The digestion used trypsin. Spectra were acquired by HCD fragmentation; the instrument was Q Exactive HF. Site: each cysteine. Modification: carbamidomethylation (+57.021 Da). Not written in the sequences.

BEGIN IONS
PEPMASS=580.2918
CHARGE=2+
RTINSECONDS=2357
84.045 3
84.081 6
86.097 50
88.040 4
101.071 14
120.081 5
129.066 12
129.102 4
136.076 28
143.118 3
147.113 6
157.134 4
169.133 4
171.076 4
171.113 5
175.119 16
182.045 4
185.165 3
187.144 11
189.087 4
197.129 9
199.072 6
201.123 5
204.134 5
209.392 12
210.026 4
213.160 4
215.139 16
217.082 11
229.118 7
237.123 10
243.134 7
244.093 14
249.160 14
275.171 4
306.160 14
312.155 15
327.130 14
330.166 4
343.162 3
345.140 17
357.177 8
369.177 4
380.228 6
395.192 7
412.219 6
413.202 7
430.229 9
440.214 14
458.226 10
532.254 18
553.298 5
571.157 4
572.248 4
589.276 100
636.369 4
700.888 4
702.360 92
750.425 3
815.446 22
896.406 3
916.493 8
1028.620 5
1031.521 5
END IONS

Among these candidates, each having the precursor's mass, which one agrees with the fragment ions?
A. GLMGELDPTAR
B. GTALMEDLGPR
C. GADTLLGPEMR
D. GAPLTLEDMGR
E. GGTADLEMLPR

Candidate C: GADTLLGPEMR. A count of matched b and y ions gives 2 for A, 1 for B, 12 for C, 3 for D and 1 for E.

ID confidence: 0.99
Assignments:
mz,ion
175.119,y_1 +R
306.160,y_2 +M
532.254,y_4 +PE
589.276,y_5 +G
702.360,y_6 +L
815.446,y_7 +L
916.493,y_8 +T
1031.521,y_9 +D
129.066,b_2 +GA
244.093,b_3 +D
345.140,b_4 +T
458.226,b_5 +L
572.248,y_5-NH3
327.130,b_4-H2O
440.214,b_5-H2O
553.298,b_6-H2O
101.071,a_2
430.229,a_5
143.118,internal-LG-CO
171.113,internal-LG
187.144,internal-TL-CO
189.087,internal-DT-CO
197.129,internal-TL-H2O
199.072,internal-DT-H2O
215.139,internal-TL
217.082,internal-DT
312.155,internal-DTL-H2O
330.166,internal-DTL
84.045,imm E-H2O
86.097,imm L/I
88.040,imm D